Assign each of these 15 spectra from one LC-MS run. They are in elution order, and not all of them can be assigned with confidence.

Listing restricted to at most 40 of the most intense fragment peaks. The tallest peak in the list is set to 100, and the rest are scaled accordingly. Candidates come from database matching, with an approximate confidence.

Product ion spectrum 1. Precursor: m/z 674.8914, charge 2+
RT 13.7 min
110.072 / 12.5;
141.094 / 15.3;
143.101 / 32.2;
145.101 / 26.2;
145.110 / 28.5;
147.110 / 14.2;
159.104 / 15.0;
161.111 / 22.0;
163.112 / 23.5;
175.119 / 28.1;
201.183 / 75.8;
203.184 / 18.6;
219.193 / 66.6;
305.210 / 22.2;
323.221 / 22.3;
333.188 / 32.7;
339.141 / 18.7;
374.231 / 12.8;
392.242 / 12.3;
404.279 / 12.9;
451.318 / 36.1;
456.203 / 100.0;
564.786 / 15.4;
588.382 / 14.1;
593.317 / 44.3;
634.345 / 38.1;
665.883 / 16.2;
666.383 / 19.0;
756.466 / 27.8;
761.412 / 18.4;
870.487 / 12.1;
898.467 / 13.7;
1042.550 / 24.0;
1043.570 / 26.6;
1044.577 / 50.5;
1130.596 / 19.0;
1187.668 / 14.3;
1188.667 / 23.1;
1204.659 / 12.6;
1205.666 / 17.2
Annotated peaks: 451.318 is y1 +K(+304.21); 588.382 is y2 +H; 756.466 is y4 +PA; 392.242 is b1 +(+304.21)-S; 593.317 is b3 +SN; 761.412 is b5 +PA; 898.467 is b6 +H; 665.883 is precursor-H2O^2; 666.383 is precursor-NH3^2; 110.072 is immonium H; 305.210 is tag ion
Ranked matches:
  (+304.21)-SSNPAHK(+304.21) (high)

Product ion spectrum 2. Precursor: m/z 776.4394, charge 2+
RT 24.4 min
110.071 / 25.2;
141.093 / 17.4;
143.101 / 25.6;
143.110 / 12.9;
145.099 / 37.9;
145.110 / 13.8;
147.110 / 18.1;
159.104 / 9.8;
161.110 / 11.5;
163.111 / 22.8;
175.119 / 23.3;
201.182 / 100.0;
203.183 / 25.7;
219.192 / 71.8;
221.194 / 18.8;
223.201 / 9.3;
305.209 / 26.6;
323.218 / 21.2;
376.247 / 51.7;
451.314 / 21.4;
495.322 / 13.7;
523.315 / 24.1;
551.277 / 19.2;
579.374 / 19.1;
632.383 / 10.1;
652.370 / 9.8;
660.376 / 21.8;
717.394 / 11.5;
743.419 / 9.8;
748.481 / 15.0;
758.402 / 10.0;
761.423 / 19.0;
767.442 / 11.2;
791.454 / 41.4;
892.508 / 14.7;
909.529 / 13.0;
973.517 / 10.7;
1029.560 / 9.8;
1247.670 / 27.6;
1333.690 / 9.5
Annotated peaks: 451.314 is y1 +K(+304.21); 579.374 is y3 +AG; 791.454 is y5 +PD; 892.508 is y6 +T; 1029.560 is y7 +H; 376.247 is b1 +(+304.21)-A; 523.315 is b2 +F; 660.376 is b3 +H; 761.423 is b4 +T; 973.517 is b6 +PD; 551.277 is b8^2 +AG; 743.419 is b4-H2O; 495.322 is a2; 632.383 is a3; 767.442 is precursor-H2O^2; 110.071 is immonium H; 305.209 is tag ion
Ranked matches:
  (+304.21)-AFHTPDAGK(+304.21) (very high)

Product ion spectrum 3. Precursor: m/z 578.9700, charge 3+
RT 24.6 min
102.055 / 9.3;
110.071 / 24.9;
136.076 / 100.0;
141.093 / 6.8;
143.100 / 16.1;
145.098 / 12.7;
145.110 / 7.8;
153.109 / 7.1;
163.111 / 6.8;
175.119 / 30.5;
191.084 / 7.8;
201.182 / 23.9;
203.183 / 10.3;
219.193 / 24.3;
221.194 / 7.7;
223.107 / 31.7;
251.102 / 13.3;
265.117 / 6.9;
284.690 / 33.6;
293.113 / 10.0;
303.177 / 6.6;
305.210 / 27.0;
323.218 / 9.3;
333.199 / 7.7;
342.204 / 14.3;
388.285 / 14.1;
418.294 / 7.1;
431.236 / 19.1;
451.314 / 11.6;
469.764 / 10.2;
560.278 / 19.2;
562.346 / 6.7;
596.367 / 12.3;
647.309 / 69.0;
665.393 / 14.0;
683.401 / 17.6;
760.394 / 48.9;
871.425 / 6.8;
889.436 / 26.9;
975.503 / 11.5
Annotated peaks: 175.119 is y1 +R; 303.177 is y2 +Q; 431.236 is y3 +Q; 560.278 is y4 +E; 647.309 is y5 +S; 760.394 is y6 +L; 889.436 is y7 +E; 596.367 is b2 +K(+304.21)Y; 683.401 is b3 +S; 342.204 is b3^2; 975.503 is b5 +YE; 871.425 is y7-H2O; 665.393 is b3-H2O; 333.199 is b3-H2O^2; 223.107 is YS-CO internal; 251.102 is YS internal; 265.117 is YE-CO internal; 293.113 is YE internal; 102.055 is immonium E; 136.076 is immonium Y; 305.210 is tag ion
Ranked matches:
  K(+304.21)YSYELSEQQR (very high)

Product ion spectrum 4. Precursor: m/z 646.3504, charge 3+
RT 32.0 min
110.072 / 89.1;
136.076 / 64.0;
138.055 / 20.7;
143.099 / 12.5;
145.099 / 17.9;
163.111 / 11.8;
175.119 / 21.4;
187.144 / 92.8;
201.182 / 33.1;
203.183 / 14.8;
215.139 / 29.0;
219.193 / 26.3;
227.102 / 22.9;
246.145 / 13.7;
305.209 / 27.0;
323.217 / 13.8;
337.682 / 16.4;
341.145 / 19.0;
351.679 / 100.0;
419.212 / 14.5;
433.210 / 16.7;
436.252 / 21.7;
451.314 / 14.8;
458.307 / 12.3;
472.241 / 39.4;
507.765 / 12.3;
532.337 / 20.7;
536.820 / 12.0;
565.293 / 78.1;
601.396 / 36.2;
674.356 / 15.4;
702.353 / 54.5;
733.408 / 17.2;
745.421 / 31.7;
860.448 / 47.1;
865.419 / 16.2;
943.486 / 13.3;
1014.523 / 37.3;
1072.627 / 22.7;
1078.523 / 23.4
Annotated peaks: 246.145 is y2 +NL; 472.241 is y4 +PE; 1072.627 is y7 +PAK(+304.21); 536.820 is y7^2; 436.252 is b1 +(+304.21)-M; 565.293 is b2 +E; 702.353 is b3 +H; 351.679 is b3^2; 865.419 is b4 +Y; 433.210 is b4^2; 733.408 is b7^2 +PAK(+304.21); 674.356 is a3; 227.102 is PE internal; 341.145 is PEN internal; 601.396 is PAK(+304.21) internal; 110.072 is immonium H; 136.076 is immonium Y; 305.209 is tag ion
Ranked matches:
  (+304.21)-MEHYPAK(+304.21)PENL (very high)

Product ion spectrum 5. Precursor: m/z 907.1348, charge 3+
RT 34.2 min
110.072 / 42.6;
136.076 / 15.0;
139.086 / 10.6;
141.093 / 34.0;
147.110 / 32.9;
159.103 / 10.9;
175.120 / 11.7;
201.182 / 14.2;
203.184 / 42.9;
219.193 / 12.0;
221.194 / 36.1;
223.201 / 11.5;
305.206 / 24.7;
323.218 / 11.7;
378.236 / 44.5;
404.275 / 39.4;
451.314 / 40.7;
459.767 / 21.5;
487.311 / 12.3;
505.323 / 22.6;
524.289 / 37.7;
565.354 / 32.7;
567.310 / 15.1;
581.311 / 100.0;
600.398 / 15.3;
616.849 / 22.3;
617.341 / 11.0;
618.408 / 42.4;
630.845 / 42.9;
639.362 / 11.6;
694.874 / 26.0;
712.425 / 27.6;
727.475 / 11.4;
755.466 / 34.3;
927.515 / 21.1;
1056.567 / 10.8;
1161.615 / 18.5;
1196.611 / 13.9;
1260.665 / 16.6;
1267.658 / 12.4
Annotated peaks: 451.314 is y1 +K(+304.21); 565.354 is y2 +N; 712.425 is y3 +F; 927.515 is y5 +SQ; 1056.567 is y6 +E; 404.275 is b1 +(+304.21)-V; 505.323 is b2 +T; 618.408 is b3 +I; 755.466 is b4 +H; 378.236 is b4^2; 459.767 is b5^2 +Y; 524.289 is b6^2 +E; 1161.615 is b7 +N; 581.311 is b7^2; 1260.665 is b8 +V; 630.845 is b8^2; 694.874 is b9^2 +Q; 1196.611 is y8-CH4SO; 1267.658 is y9-CH4SO; 487.311 is b2-H2O; 600.398 is b3-H2O; 727.475 is a4; 110.072 is immonium H; 136.076 is immonium Y
Ranked matches:
  (+304.21)-VTIHYENVQAGM(+15.99)ESQFNK(+304.21) (very high)

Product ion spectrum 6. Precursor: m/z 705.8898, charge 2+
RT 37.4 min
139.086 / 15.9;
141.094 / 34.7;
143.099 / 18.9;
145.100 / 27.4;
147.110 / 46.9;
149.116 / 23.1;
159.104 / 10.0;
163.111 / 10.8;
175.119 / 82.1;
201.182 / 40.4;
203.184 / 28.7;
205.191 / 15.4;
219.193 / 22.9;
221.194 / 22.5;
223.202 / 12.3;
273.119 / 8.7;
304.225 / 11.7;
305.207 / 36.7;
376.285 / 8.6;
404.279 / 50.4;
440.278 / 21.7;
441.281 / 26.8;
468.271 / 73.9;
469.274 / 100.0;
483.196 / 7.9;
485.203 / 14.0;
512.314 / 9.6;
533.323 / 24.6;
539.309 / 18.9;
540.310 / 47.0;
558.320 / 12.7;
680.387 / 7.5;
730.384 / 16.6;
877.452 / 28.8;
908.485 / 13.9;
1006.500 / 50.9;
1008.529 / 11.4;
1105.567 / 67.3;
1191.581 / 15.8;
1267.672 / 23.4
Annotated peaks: 175.119 is y1 +R; 730.384 is y7; 877.452 is y8 +F; 1006.500 is y9 +E; 404.279 is b1 +(+304.21)-V; 533.323 is b2 +E; 680.387 is b3 +F; 908.485 is b6 +GGN; 273.119 is y2-NH3; 376.285 is a1
Ranked matches:
  (+304.21)-VEFGGNVIDR isolated at M+1 (very high)

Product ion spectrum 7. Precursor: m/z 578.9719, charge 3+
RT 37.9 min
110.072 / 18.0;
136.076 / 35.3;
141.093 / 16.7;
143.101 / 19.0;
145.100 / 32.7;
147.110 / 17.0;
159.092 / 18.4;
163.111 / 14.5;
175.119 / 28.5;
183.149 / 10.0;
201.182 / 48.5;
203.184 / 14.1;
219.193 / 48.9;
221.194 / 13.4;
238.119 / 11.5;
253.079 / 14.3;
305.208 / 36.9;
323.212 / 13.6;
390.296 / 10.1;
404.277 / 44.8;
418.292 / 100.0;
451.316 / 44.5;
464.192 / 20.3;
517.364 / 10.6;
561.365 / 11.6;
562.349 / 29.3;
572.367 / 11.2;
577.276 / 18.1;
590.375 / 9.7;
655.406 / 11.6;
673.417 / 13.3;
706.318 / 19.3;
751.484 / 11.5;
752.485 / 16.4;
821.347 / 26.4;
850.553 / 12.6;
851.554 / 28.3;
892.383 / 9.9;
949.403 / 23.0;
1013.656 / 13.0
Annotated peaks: 175.119 is y1 +R; 464.192 is y3 +C(+57.02)E; 577.276 is y4 +I; 706.318 is y5 +E; 821.347 is y6 +N(+0.98); 892.383 is y7 +A; 949.403 is y8 +G; 418.292 is b1 +(+304.21)-I; 572.367 is b3 +PG; 673.417 is b4 +T; 655.406 is b4-H2O
Ranked matches:
  (+304.21)-IPGTLGAN(+0.98)EIC(+57.02)ER (very high)

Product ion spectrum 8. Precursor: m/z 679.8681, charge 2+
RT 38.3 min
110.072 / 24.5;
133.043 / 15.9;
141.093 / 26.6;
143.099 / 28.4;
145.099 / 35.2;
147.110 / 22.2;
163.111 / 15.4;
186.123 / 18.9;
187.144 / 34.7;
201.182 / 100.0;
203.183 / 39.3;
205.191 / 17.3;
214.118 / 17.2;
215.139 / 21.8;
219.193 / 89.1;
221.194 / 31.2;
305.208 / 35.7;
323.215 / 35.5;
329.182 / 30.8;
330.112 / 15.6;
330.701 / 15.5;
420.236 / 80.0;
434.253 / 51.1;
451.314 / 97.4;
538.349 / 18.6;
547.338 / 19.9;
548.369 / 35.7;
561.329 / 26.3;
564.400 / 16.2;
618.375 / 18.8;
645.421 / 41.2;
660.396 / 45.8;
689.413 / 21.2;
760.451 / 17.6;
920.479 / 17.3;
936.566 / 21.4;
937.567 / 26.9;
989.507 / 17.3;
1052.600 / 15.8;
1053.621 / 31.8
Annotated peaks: 451.314 is y1 +K(+304.21); 538.349 is y2 +S; 215.139 is b2 +TI; 329.182 is b3 +N; 187.144 is a2
Ranked matches:
  TINVMFDSK(+304.21) (moderate)
  (+304.21)-EANSDSK(+304.21) (very low)
The fragments do not clearly separate these candidates.

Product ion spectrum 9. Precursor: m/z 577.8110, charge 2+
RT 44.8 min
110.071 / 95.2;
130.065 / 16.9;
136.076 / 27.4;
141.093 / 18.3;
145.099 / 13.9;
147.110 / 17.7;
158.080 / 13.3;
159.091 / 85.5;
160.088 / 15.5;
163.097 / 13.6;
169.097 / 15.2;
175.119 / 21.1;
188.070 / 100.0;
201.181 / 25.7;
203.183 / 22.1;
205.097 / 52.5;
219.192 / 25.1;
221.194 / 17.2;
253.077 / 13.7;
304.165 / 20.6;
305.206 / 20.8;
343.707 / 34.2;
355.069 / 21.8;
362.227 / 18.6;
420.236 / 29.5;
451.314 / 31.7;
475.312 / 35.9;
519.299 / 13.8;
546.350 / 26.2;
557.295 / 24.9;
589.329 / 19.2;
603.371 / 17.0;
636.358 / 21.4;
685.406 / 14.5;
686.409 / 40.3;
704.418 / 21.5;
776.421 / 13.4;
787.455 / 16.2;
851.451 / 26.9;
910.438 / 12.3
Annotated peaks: 205.097 is y1 +W; 304.165 is y2 +V; 362.227 is b1 +(+304.21)-G; 475.312 is b2 +L; 546.350 is b3 +A; 603.371 is b4 +G; 704.418 is b5 +T; 851.451 is b6 +M(+15.99); 686.409 is b5-H2O; 787.455 is b6-CH4SO; 159.091 is immonium W
Ranked matches:
  (+304.21)-GLAGTM(+15.99)VW (very high)

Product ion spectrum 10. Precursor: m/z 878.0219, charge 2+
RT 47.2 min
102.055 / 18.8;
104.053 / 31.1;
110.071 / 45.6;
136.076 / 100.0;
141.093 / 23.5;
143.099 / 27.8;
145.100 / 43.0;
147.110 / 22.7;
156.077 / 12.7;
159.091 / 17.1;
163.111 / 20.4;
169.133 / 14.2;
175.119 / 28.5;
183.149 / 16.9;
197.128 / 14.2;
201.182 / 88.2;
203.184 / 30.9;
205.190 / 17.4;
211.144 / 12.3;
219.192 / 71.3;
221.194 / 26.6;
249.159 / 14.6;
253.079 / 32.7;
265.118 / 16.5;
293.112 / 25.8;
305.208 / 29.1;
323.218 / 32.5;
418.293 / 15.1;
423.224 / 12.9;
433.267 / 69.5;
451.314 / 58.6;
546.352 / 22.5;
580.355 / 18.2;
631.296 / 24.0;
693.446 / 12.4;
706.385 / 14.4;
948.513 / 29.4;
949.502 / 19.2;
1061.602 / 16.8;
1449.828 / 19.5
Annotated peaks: 451.314 is y1 +K(+304.21); 580.355 is y2 +E; 693.446 is y3 +L; 433.267 is b1 +(+304.21)-Q; 546.352 is b2 +I; 706.385 is b3 +C(+57.02); 948.513 is b5 +LE; 1061.602 is b6 +I; 102.055 is immonium E
Ranked matches:
  (+304.21)-QIC(+57.02)LEILEK(+304.21) isolated at M+1 (very high)

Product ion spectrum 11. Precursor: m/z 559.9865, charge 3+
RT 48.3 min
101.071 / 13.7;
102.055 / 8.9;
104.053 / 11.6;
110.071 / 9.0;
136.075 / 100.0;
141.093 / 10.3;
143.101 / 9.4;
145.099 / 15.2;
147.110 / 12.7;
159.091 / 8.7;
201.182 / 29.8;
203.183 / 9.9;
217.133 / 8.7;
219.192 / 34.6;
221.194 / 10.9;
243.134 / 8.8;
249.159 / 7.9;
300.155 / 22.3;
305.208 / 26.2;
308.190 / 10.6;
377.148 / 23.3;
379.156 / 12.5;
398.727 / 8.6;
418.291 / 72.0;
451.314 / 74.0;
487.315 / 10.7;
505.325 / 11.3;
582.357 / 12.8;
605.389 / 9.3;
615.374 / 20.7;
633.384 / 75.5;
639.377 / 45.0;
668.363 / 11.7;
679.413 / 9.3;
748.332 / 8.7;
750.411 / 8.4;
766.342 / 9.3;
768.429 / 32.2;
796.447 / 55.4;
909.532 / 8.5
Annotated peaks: 451.314 is y1 +K(+304.21); 582.357 is y2 +M; 639.377 is y3 +G; 768.429 is y4 +E; 418.291 is b1 +(+304.21)-L; 505.325 is b2 +S; 633.384 is b3 +Q; 796.447 is b4 +Y; 909.532 is b5 +L; 750.411 is y4-H2O; 487.315 is b2-H2O; 615.374 is b3-H2O; 605.389 is a3; 243.134 is LE internal; 300.155 is LEG internal; 101.071 is immonium Q; 102.055 is immonium E; 104.053 is immonium M; 136.075 is immonium Y
Ranked matches:
  (+304.21)-LSQYLEGMK(+304.21) isolated at M+1 (very high)

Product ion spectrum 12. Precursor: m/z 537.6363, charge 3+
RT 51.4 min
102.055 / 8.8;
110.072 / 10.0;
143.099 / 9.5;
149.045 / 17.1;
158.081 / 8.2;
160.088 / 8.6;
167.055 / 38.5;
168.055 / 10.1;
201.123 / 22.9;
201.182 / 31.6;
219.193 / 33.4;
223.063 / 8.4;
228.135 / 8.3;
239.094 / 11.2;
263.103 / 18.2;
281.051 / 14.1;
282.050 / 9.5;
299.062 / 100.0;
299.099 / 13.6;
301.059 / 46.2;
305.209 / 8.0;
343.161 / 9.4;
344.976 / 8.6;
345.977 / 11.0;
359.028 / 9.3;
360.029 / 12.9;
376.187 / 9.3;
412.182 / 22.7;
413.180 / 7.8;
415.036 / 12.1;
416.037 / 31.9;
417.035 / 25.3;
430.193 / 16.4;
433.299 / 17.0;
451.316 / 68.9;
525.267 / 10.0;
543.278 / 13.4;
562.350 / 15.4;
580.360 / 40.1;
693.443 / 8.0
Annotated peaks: 451.316 is y1 +K(+304.21); 580.360 is y2 +E; 693.443 is y3 +L; 228.135 is b2 +IN; 343.161 is b3 +D; 430.193 is b4 +S; 543.278 is b5 +I; 562.350 is y2-H2O; 412.182 is b4-H2O; 525.267 is b5-H2O; 376.187 is LFD internal; 102.055 is immonium E
Ranked matches:
  INDSILFDLEK(+304.21) (very high)

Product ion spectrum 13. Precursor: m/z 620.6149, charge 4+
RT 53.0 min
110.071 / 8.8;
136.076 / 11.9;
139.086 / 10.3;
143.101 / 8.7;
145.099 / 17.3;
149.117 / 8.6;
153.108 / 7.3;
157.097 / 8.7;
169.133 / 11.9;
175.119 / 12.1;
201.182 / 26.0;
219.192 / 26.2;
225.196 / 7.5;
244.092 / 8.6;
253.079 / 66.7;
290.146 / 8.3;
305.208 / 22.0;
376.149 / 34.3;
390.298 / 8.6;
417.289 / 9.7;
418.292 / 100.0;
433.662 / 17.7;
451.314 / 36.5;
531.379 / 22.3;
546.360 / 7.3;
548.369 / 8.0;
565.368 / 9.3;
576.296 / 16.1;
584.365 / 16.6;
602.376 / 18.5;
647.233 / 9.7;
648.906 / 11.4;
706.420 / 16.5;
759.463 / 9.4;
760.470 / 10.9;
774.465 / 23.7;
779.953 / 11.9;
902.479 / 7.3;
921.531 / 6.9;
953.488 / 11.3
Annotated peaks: 451.314 is y1 +K(+304.21); 648.906 is y6^2; 706.420 is y7^2 +N(+0.98); 779.953 is y8^2 +F; 418.292 is b1 +(+304.21)-L; 531.379 is b2 +L; 774.465 is b4 +QN(+0.98); 921.531 is b5 +F; 902.479 is y10-NH3^2; 390.298 is a1
Ranked matches:
  (+304.21)-LLQN(+0.98)FFN(+0.98)GK(+304.21)ELNK(+304.21) (high)
  (+304.21)-LLQ(+0.98)NFFN(+0.98)GK(+304.21)ELNK(+304.21) (very low)
Same sequence; the site is what is uncertain.

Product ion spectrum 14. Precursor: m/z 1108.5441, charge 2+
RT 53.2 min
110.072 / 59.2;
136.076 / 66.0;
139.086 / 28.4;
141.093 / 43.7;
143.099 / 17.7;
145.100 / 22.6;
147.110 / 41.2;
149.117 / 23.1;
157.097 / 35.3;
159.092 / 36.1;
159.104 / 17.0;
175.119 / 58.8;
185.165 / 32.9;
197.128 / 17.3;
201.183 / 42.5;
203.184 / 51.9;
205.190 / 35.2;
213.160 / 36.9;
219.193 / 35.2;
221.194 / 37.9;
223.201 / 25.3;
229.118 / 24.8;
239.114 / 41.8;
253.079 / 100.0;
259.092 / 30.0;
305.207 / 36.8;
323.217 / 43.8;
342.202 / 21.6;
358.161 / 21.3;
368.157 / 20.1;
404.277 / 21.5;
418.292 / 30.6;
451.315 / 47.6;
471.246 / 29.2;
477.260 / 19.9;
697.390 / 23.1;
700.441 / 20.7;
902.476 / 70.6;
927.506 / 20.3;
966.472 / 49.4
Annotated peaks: 175.119 is y1 +R; 966.472 is y8; 213.160 is b2 +IV; 342.202 is b3 +E; 471.246 is b4 +E; 902.476 is y8-CH4SO; 185.165 is a2; 358.161 is VEE internal; 136.076 is immonium Y
Ranked matches:
  IVEELGYDMTVPEFSAM(+15.99)IR (low)
  IVEELGYDMTVP(+15.99)EFSAMIR (very low)
Same sequence; the site is what is uncertain.

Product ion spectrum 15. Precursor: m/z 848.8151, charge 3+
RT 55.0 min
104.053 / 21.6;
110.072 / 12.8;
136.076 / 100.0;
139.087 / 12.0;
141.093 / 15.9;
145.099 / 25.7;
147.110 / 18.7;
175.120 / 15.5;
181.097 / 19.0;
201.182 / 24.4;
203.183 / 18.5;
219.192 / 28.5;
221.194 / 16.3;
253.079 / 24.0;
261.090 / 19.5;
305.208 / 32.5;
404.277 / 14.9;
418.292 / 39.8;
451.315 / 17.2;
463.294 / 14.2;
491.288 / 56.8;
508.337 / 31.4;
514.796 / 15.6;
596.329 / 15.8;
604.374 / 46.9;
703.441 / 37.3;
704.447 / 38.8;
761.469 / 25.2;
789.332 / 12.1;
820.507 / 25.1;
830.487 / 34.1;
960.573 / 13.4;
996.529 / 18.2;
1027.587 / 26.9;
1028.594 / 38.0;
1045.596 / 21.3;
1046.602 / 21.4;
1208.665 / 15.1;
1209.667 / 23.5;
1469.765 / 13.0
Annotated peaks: 451.315 is y1 +K(+304.21); 508.337 is y2 +G; 418.292 is b1 +(+304.21)-L; 996.529 is b7; 104.053 is immonium M; 136.076 is immonium Y
Ranked matches:
  (+304.21)-LTYEGAGPIEQTLM(+15.99)LVGK(+304.21) (very low)

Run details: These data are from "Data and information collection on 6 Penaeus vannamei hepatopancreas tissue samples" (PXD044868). Species of origin: Penaeus vannamei. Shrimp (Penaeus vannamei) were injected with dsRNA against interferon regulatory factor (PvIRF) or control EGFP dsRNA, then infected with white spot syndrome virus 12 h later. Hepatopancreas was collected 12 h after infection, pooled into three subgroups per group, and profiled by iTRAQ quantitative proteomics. Experimental condition: material: hepatopancreas; treatment: white spot syndrome virus infection; time: 12 h post infection. Digestion protease: trypsin. MS instrument: Q Exactive HF.